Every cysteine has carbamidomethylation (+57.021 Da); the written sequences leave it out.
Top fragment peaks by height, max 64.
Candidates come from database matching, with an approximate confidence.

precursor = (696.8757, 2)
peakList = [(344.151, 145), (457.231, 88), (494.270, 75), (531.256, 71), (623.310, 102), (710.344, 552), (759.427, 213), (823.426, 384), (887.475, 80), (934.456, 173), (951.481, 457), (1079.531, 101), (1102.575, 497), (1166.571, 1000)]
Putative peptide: ILSQQISEM[Oxidation]SIK
Certainty: very high
Theoretical neutral mass: 1391.7330 Da
Intensity explained: 90%
Cleavages seen: 7 of 11
Observed mass: 1391.737 Da
Order taken from the database: M9-K12
Peak labels:
- 1166.571: y10
- 710.344: y6
- 1102.575: y10-CH4SO
- 951.481: y8
- 823.426: y7
- 759.427: y7-CH4SO
- 934.456: y8-NH3
- 623.310: y5
- 1079.531: y9
- 494.270: y4

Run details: Species: Arabidopsis thaliana. Conditions of this sample: strain: Col-0; time: 2.5 weeks growth; medium: soil, 16 hour photoperiod. Proteins were subjected to digestion with trypsin. Acquired on Q Exactive.